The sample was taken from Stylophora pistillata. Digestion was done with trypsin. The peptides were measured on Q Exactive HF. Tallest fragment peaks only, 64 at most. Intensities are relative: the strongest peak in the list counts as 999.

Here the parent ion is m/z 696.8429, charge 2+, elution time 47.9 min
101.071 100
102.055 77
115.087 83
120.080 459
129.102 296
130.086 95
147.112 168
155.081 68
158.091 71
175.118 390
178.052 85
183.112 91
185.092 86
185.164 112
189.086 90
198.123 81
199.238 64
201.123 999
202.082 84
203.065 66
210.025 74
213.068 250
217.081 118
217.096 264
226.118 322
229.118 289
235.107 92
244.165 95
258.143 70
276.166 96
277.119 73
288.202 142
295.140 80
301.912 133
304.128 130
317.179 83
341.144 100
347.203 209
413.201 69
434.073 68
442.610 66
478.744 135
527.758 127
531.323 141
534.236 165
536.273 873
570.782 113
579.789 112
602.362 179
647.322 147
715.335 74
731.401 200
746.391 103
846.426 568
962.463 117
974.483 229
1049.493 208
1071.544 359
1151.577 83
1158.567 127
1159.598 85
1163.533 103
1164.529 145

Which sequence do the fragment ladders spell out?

In neutral form, the 2+ precursor at m/z 696.8429 has a mass of 1391.671 Da.

Stepping through the y ions from the C-terminus, beginning from water plus a proton (19.018):
y1 175.118: +156.100 = R
y2 276.166: +101.048 = T
y3 347.203: +71.037 = A
y5 531.323: +184.120 = a gap, perhaps A + L/I
y6 602.362: +71.039 = A
y7 731.401: +129.039 = E
y8 846.426: +115.025 = D
y9 974.483: +128.057 = Q
y10 1071.544: +97.061 = P
y11 1158.567: +87.023 = S
From the last y ion to the intact peptide (MH+): 234.11 = a gap, perhaps A + Y, or F + S, or H + P

That gives (234.11 Da)SPQDEA(184.120 Da)ATR; these steps do not settle the rest.

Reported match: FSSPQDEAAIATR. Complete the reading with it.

FS weighs 234.100, for the gap of 234.11.
AI weighs 184.121, for the gap of 184.120.
The peptide's calculated mass is 1391.668 Da.

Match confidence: 99%
Fragment assignments:
101.071 → immonium Q
102.055 → immonium E
120.080 → immonium F
158.091 → y1-NH3+
175.118 → y1+
185.092 → internal SP
198.123 → internal PQ-CO
217.096 → b2-H2O+
226.118 → internal PQ
235.107 → b2+
276.166 → y2+
304.128 → b3-H2O+
341.144 → internal PQD
347.203 → y3+
478.744 → y9-H2O++
527.758 → y10-NH3++
531.323 → y5+
536.273 → y10++
570.782 → y11-H2O++
579.789 → y11++
602.362 → y6+
731.401 → y7+
846.426 → y8+
974.483 → y9+
1071.544 → y10+
1158.567 → y11+